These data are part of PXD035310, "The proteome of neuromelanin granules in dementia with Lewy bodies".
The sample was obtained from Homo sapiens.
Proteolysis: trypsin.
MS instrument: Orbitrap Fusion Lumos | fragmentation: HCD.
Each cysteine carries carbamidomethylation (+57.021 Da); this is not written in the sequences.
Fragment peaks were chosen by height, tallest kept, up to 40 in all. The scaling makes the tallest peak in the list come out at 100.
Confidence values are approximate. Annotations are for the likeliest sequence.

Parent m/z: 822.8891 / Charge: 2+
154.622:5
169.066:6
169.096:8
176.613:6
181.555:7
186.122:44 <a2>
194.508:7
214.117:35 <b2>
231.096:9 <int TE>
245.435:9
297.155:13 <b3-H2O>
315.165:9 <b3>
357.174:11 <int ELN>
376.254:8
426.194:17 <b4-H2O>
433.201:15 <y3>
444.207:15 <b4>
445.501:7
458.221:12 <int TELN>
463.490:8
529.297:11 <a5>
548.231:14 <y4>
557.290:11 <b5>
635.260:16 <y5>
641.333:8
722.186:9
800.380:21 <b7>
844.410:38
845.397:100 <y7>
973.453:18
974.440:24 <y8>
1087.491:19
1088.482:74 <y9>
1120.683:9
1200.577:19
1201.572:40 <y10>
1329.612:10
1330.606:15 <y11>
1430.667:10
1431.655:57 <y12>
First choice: NVTELNEPLSN[Deamidated]EER, 0.99
PTMs: deamidation on N11; Molecular formula: C67H109N19O29; Mass error: -0.1 ppm; Backbone bonds with an ion: 9 of 13; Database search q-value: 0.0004; Protein match: 14-3-3 protein gamma (YWHAG, P61981); Location: 29-42; Protein's organism: Homo sapiens; Neutral mass: 1643.764 Da; Order taken from the database: N1-V2, P8-L9, E12-R14